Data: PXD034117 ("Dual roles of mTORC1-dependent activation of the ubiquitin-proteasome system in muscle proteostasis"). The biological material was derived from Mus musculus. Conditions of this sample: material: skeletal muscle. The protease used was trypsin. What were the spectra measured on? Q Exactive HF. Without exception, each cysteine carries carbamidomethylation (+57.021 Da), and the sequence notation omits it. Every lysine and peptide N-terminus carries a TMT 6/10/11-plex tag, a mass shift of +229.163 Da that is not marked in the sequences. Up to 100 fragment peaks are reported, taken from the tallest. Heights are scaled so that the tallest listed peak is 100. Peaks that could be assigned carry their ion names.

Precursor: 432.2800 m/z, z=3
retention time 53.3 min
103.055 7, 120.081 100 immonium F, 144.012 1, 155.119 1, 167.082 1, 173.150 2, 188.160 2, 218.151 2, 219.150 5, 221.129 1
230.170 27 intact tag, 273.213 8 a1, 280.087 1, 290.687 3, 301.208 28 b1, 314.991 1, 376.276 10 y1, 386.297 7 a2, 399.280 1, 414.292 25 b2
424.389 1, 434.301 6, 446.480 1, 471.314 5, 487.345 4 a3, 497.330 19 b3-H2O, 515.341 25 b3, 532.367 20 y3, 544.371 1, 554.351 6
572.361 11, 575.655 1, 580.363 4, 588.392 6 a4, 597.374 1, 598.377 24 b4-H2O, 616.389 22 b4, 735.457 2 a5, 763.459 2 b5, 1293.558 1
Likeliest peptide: ALTTFVGK (prob. 95%)
PTMs: only the fixed ones
Calculated monoisotopic mass: 1293.8062 Da
Bond coverage: 6 of 7
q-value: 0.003
Protein match: Titin (Ttn, A2ASS6)
Species: Mus musculus
Neutral mass: 1293.818 Da
Order not fixed by the main ion series: V6-G7